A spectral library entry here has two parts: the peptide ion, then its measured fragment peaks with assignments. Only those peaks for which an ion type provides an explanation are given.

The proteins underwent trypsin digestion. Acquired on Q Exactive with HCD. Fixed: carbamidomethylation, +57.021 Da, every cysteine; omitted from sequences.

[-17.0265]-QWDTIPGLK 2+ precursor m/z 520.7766
mz 74.061 abund 3 "T immonium"
mz 84.045 abund 4 "a1"
mz 84.081 abund 7 "K-17 immonium"
mz 86.097 abund 38 "L/I immonium"
mz 88.040 abund 8 "D immonium"
mz 129.102 abund 11 "y1-18"
mz 130.086 abund 6 "y1-17"
mz 147.113 abund 15 "y1"
mz 155.081 abund 21 "internal-PG"
mz 159.091 abund 3 "W immonium"
mz 189.087 abund 9 "internal-DT-28"
mz 199.071 abund 9 "internal-DT-18"
mz 217.082 abund 9 "internal-DT"
mz 260.197 abund 8 "y2"
mz 268.165 abund 16 "internal-IPG"
mz 270.123 abund 39 "a2"
mz 280.108 abund 10 "b2-18"
mz 298.118 abund 31 "b2"
mz 317.218 abund 11 "y3"
mz 396.260 abund 4 "y4-18"
mz 413.145 abund 8 "b3"
mz 414.271 abund 100 "y4"
mz 496.182 abund 14 "b4-18"
mz 514.193 abund 12 "b4"
mz 527.355 abund 13 "y5"
mz 628.402 abund 8 "y6"
mz 725.417 abund 3 "y7-18"
mz 743.429 abund 12 "y7"
Assignment confidence: 99%

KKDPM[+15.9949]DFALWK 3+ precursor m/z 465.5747
mz 120.081 abund 49 "F immonium"
mz 129.102 abund 87 "b2(2+)"
mz 130.086 abund 46 "y1-17"
mz 147.113 abund 58 "y1"
mz 159.091 abund 100 "W immonium"
mz 316.165 abund 9 "y2-17"
mz 333.191 abund 48 "y2"
mz 334.139 abund 12 "internal-DFA"
mz 355.197 abund 12 "b3-17"
mz 360.121 abund 8 "internal-DPM[+15.9949]"
mz 372.223 abund 11 "b3"
mz 446.275 abund 16 "y3"
mz 512.251 abund 8 "y8(2+)"
mz 517.313 abund 26 "y4"
mz 664.379 abund 11 "y5"
mz 779.407 abund 9 "y6"
Assignment confidence: 99%

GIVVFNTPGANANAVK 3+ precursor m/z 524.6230
mz 120.081 abund 29 "F immonium"
mz 129.102 abund 31 "y1-18"
mz 130.086 abund 8 "y1-17"
mz 143.118 abund 100 "a2"
mz 147.113 abund 16 "y1"
mz 155.081 abund 8 "internal-PG"
mz 171.112 abund 39 "b2"
mz 171.149 abund 20 "internal-VV-28"
mz 199.144 abund 19 "internal-VV"
mz 216.098 abund 13 "internal-NT"
mz 219.149 abund 12 "internal-VF-28"
mz 246.181 abund 6 "y2"
mz 247.143 abund 9 "internal-VF"
mz 262.118 abund 20 "internal-FN"
mz 270.181 abund 31 "b3"
mz 363.165 abund 9 "internal-FNT"
mz 421.229 abund 40 "y9(2+)"
mz 431.262 abund 6 "y4"
mz 462.748 abund 10 "y10-18(2+)"
mz 502.297 abund 8 "y5"
mz 616.340 abund 12 "y6"
mz 687.376 abund 9 "y7"
mz 744.398 abund 25 "y8"
mz 824.428 abund 7 "y9-17"
mz 841.451 abund 58 "y9"
Assignment confidence: 99%

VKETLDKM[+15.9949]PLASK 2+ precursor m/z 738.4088
mz 129.102 abund 100 "y1-18"
mz 130.086 abund 5 "y1-17"
mz 147.113 abund 10 "y1"
mz 211.144 abund 4 "b2-17"
mz 216.134 abund 4 "y2-18"
mz 228.171 abund 18 "b2"
mz 234.145 abund 22 "y2"
mz 305.182 abund 14 "y3"
mz 339.203 abund 3 "b3-18"
mz 357.213 abund 13 "b3"
mz 515.319 abund 18 "y5"
mz 592.830 abund 3 "y11-64(2+)"
mz 598.356 abund 5 "y6-64"
mz 615.823 abund 4 "y11-18(2+)"
mz 624.829 abund 7 "y11(2+)"
mz 656.878 abund 6 "y12-64(2+)"
mz 657.379 abund 6 "y12-64(2+) 13C"
mz 662.353 abund 4 "y6"
mz 686.371 abund 6 "b6"
mz 688.876 abund 8 "y12(2+)"
mz 706.411 abund 30 "precursor-64(2+)"
mz 726.450 abund 4 "y7-64"
mz 729.404 abund 5 "precursor-18(2+)"
mz 729.907 abund 6 "precursor-18(2+) 13C"
mz 790.448 abund 6 "y7"
mz 841.478 abund 6 "y8-64"
mz 905.476 abund 8 "y8"
mz 954.563 abund 3 "y9-64"
mz 1018.559 abund 4 "y9"
mz 1055.611 abund 7 "y10-64"
mz 1119.607 abund 7 "y10"
mz 1178.678 abund 4 "b11-64"
mz 1184.652 abund 10 "y11-64"
mz 1248.651 abund 9 "y11"
Assignment confidence: 99%